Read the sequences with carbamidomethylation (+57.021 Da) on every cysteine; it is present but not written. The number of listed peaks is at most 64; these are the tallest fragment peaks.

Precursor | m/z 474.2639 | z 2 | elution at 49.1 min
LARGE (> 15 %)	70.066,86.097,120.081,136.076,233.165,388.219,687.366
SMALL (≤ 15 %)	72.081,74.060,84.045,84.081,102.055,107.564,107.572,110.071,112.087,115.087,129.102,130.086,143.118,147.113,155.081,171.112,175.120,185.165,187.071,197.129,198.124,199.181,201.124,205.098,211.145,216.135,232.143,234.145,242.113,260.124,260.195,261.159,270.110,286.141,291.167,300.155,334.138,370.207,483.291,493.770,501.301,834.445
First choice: LFGELPGSK (99%)
Modified residues: none
Formula: C44H70N10O13
Theoretical neutral mass: 946.5124 Da
Error: +0.9 ppm
Cleavages seen: 6 of 8
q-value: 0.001
Measured neutral mass: 946.513 Da
Fragment annotation:
86.097	immonium L/I
120.081	immonium F
388.219	y4+
233.165	a2+
70.066	immonium P
687.366	y7+
129.102	y1-H2O+
84.081	immonium K-NH3
501.301	y5+
370.207	y4-H2O+
234.145	y2+
242.113	internal PGS
291.167	y3+
147.113	y1+
155.081	internal PG
205.098	internal FG
187.071	internal GE
216.135	y2-H2O+
334.138	internal FGE
84.045	immonium E-H2O
483.291	y5-H2O+
211.145	internal LP
261.159	b2+
130.086	y1-NH3+
102.055	immonium E
300.155	internal GEL

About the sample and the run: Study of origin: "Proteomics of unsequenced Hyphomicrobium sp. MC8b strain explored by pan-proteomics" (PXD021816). The specimen is from Hyphomicrobium sp. MC8b. The sample: strain: MC8b; material: cells; medium: mineral minimal medium; time: exponential phase; genome: PRJEB40967. The proteins underwent trypsin digestion. Instrument used: Q Exactive HF.